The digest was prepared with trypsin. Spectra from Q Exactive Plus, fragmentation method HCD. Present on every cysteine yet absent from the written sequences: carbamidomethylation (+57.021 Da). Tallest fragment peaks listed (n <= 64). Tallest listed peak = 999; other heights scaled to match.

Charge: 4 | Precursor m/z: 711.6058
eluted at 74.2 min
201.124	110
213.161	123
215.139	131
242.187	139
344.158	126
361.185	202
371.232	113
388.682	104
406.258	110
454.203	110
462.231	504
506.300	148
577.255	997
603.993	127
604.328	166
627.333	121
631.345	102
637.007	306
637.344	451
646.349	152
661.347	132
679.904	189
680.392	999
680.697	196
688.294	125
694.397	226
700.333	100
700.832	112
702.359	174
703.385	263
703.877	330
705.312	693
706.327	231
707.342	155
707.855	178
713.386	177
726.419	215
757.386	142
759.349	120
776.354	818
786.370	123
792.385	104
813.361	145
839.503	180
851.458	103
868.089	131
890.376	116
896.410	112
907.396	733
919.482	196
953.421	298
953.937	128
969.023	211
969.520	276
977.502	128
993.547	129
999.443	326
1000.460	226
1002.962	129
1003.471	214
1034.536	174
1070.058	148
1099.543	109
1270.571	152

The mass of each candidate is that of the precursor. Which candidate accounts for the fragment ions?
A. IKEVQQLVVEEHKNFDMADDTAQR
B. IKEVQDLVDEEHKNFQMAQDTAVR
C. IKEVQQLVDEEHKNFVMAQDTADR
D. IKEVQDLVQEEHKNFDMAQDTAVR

C; IKEVQQLVDEEHKNFVMAQDTADR. Compare the matched b and y ions: 17 for A, 4 for B, 20 for C and 5 for D.

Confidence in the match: confident, 99%
Annotation: 213.161 -> int. LV, 242.187 -> b2, 344.158 -> y3-NH3, 361.185 -> y3, 371.232 -> b3, 388.682 -> y7 2+, 454.203 -> y8 2+, 462.231 -> y4, 577.255 -> y5, 646.349 -> b16 3+, 688.294 -> y6-NH3, 705.312 -> y6, 707.342 -> parent-NH3 4+, 726.419 -> b6, 776.354 -> y7, 839.503 -> b7, 868.089 -> y22 3+, 890.376 -> y8-NH3, 907.396 -> y8, 919.482 -> b15 2+, 953.421 -> y16 2+, 969.023 -> b16 2+, 969.520 -> b16 2+ isotope, 1002.962 -> y17 2+, 1003.471 -> y17 2+ isotope, 1034.536 -> b17 2+, 1070.058 -> b18 2+